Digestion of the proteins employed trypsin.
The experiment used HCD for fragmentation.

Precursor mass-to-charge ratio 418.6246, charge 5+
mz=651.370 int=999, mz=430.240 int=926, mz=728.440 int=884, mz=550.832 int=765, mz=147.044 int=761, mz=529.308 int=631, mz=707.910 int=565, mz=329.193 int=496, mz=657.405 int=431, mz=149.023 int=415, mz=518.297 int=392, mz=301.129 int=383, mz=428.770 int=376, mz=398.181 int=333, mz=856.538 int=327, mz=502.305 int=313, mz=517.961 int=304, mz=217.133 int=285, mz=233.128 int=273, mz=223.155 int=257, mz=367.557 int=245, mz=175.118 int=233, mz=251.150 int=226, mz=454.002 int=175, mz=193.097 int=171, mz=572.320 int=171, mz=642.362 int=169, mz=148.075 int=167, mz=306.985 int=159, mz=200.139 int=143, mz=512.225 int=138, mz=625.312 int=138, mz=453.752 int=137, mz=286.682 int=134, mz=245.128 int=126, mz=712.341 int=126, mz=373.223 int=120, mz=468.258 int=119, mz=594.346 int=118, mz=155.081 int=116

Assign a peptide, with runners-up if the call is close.
1) YGGPYHIGGSPFKAKVTGPR 0.99

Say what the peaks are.
int(GP) at 155.08 | y1 at 175.12 | a2 at 193.10 | int(KA) at 200.14 | int(PF-28) at 217.13 | int(HI-28) at 223.16 | int(PF) at 245.13 | int(HI) at 251.15 | int(YH) at 301.13 | y3 at 329.19 | y10^3+ at 367.56 | int(PFK) at 373.22 | int(PYH) at 398.18 | y8^2+ at 428.77 | y4 at 430.24 | y9^2+ at 502.31 | y15^3+ at 517.96 | y15^3+ 13C at 518.30 | y5 at 529.31 | y10^2+ at 550.83 | y16^3+ at 572.32 | y11^2+ at 594.35 | int(PYHIGG) at 625.31 | y13-18^2+ at 642.36 | y13^2+ at 651.37 | y6 at 657.41 | y14^2+ at 707.91 | y7 at 728.44 | y8 at 856.54